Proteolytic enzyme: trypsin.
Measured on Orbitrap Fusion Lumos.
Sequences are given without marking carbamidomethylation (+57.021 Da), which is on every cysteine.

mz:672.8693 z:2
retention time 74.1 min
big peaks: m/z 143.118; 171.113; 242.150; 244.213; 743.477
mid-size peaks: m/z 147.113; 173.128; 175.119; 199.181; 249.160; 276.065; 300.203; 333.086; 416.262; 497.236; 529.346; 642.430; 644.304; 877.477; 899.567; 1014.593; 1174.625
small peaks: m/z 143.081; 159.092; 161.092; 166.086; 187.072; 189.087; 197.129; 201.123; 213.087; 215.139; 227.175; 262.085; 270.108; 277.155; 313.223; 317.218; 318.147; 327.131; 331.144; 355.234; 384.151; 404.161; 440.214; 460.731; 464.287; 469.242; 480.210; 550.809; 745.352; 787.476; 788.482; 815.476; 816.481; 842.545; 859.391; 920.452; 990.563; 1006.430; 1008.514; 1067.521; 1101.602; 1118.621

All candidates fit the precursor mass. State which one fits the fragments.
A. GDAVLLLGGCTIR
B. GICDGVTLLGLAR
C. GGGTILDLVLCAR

Final answer: B, GICDGVTLLGLAR.

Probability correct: 99%
What each peak is: y1 = 175.12; y4 = 416.26; y5 = 529.35; y6 = 642.43; y7 = 743.48; y8 = 842.55; y9 = 899.57; y10 = 1014.59; y11 = 1174.63; b2 = 171.11; b3 = 331.14; a2 = 143.12; int GLA = 242.15; int CDG = 333.09; int LGLA = 355.23